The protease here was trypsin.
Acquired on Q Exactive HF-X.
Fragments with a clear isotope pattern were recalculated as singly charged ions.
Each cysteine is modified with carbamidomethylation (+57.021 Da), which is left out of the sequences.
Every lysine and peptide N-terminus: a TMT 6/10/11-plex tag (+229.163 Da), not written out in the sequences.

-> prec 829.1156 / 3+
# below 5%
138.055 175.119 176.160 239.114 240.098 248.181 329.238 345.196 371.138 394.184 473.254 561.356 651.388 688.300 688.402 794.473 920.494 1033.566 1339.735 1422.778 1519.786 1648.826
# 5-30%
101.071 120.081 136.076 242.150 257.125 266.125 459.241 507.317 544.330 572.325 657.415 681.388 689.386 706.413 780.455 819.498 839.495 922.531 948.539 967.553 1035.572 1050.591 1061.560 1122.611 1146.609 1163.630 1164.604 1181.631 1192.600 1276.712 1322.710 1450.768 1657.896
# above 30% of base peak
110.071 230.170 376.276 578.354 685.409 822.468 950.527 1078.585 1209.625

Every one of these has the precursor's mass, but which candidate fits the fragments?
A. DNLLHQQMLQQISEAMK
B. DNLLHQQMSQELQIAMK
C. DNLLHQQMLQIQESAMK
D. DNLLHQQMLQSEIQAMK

D. Matching the b and y ions to the spectrum gives 16 for A, 13 for B, 16 for C and 19 for D.

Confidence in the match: firm
Assignments: 376.276 [y1], 507.317 [y2], 578.354 [y3], 706.413 [y4], 819.498 [y5], 948.539 [y6], 1035.572 [y7], 1163.630 [y8], 1276.712 [y9], 345.196 [b1], 459.241 [b2], 572.325 [b3], 685.409 [b4], 822.468 [b5], 950.527 [b6], 1078.585 [b7], 1209.625 [b8], 1322.710 [b9], 1450.768 [b10], 688.402 [y4-H2O], 689.386 [y4-NH3], 1146.609 [y8-NH3], 1061.560 [b7-NH3], 1192.600 [b8-NH3], 1519.786 [b11-H2O], 1648.826 [b12-H2O], 544.330 [a3], 657.415 [a4], 794.473 [a5], 922.531 [a6], 1050.591 [a7], 1181.631 [a8], 1422.778 [a10], 242.150 [int(LQ)], 257.125 [int(QQ)], 266.125 [int(HQ)], 394.184 [int(HQQ)], 101.071 [Imm-Q], 110.071 [Imm-H], 230.170 [intact tag]